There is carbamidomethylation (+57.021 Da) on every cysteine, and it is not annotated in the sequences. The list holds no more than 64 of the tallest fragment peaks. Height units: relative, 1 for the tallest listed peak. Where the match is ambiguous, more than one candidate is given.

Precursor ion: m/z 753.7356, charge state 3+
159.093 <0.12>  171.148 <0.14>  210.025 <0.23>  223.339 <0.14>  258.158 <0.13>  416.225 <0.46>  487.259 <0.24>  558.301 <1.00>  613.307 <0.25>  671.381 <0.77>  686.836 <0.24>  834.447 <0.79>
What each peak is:
416.225 → y(4)
487.259 → y(5) +A
558.301 → y(6) +A
671.381 → y(7) +I
834.447 → y(8) +Y
159.093 → immonium W
Proposed peptide: QKWIDQAQSLNLYIAAPSGR - strong, 90%
Theoretical neutral mass: 2258.1808 Da
Share of listed intensity explained: 75%
Backbone bonds with an ion: 5 of 19
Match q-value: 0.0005
Precursor neutral mass: 2258.185 Da
Order not shown by the fragments: Q1-L12, P17-R20

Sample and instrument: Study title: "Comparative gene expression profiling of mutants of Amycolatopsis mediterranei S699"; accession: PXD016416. Sample origin: Amycolatopsis mediterranei S699. Recorded for this sample: material: cells. The protein sample was treated with trypsin for digestion. Instrument = Q Exactive.